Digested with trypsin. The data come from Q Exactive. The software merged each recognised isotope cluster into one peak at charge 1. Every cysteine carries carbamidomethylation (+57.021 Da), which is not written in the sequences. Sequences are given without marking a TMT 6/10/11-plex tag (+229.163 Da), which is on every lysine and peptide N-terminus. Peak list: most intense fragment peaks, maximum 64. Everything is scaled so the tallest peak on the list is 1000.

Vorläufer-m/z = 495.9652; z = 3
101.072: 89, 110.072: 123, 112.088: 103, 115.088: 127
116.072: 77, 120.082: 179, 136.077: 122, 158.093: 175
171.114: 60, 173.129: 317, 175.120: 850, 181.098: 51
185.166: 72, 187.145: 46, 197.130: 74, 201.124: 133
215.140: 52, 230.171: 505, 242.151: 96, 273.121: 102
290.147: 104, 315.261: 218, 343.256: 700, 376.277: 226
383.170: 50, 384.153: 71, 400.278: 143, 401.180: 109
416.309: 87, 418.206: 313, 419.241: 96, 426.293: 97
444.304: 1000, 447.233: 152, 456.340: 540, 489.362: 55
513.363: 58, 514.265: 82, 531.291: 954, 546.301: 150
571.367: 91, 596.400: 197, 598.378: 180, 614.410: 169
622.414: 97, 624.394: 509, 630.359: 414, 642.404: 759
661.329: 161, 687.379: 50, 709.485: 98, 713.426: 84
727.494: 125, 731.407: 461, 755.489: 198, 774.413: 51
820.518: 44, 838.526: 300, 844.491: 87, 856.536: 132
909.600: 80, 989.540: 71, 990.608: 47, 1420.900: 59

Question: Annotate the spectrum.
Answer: immonium Q at 101.07 | immonium R-NH3 at 112.09 | y1-NH3 at 158.09 | internal-TV-CO at 173.13 | y1 at 175.12 | internal-TL-CO at 187.15 | internal-TL-H2O at 197.13 | internal-TV at 201.12 | internal-TL at 215.14 | tag ion at 230.17 | internal-LQ at 242.15 | y2-NH3 at 273.12 | y2 at 290.15 | a1 at 315.26 | b1 at 343.26 | y3-NH3 at 401.18 | a2 at 416.31 | y3 at 418.21 | b2-H2O at 426.29 | b2 at 444.30 | a3 at 513.36 | y4-NH3 at 514.27 | y4 at 531.29 | a4 at 614.41 | b4-H2O at 624.39 | y5 at 630.36 | b4 at 642.40 | a5 at 727.49 | y6 at 731.41 | b5 at 755.49 | b6-H2O at 838.53 | y7 at 844.49 | b6 at 856.54

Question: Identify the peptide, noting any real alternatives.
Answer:
* LTPTLTVLQDR [near certain, 99%]

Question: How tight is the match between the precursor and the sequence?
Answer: Referenced to the computed m/z of 495.9661, the error is -1.9 ppm.

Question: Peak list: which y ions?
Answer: y1, y2, y3, y4, y5, y6 and y7.

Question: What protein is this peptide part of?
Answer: Phosphogluconate dehydratase (edd2, Q0JY25), residues 492 to 502.